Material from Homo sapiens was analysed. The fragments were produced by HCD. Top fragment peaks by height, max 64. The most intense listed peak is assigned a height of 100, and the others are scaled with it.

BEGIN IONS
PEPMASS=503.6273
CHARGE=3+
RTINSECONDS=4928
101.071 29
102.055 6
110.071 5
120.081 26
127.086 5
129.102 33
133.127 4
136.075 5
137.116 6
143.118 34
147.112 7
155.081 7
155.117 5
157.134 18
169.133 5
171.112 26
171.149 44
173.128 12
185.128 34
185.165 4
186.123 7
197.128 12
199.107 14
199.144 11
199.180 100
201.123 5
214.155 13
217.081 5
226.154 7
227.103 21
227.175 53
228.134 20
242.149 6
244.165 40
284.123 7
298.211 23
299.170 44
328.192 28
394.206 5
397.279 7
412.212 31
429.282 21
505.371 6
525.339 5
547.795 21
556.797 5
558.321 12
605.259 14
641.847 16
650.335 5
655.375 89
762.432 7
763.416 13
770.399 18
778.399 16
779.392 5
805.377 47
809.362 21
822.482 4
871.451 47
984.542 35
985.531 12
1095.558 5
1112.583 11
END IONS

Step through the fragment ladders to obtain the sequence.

Precursor m/z 503.6273 at 3+ works out to 1507.860 Da neutral mass.

y fragments, read from the C-terminus, starting with one water and one proton (19.018):
y1 147.112: +128.094 = K
y2 244.165: +97.053 = P
y4 429.282: +185.117 = a gap that may be G + K (this step gives no order)
y5 558.321: +129.039 = E
y6 655.375: +97.054 = P
y7 770.399: +115.024 = D
y8 871.451: +101.052 = T
y9 984.542: +113.091 = L/I
y10 1112.583: +128.041 = Q
The whole peptide (MH+) lies 396.28 above the last y ion, matching residues not identified by this step

Reading from the N-terminal end, the b series starts at a proton (1.007):
b2 227.175: +226.168 = perhaps L/I + L/I
b3 298.211: +71.036 = A
b4 397.279: +99.068 = V
b5 525.339: +128.060 = Q

From these steps alone: (226.168 Da)AVQLTDPE(185.117 Da)PK. Mass does not tell L from I, so L stands for either.

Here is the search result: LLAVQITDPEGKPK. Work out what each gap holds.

LL weighs 226.168, for the gap of 226.168.
GK weighs 185.116, for the gap of 185.117.
The peptide's calculated mass is 1507.861 Da.

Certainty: confident, 99%
Fragment assignments: 101.071 [Imm-Q], 102.055 [Imm-E], 129.102 [y1-18], 143.118 [int(AV-28)], 147.112 [y1], 157.134 [int(LA-28)], 171.112 [int(AV)], 185.128 [int(LA)], 186.123 [int(GK)], 199.107 [int(PE-28)], 199.180 [a2], 214.155 [int(QI-28)], 217.081 [int(TD)], 226.154 [y2-18], 227.103 [int(PE)], 227.175 [b2], 228.134 [int(VQ)], 242.149 [int(QI)], 244.165 [y2], 284.123 [int(PEG)], 298.211 [b3], 299.170 [int(AVQ)], 328.192 [y6^2], 397.279 [b4], 429.282 [y4], 525.339 [b5], 547.795 [y10-18^2], 556.797 [y10^2], 558.321 [y5], 641.847 [y12^2], 655.375 [y6], 770.399 [y7], 871.451 [y8], 984.542 [y9], 1095.558 [y10-17], 1112.583 [y10]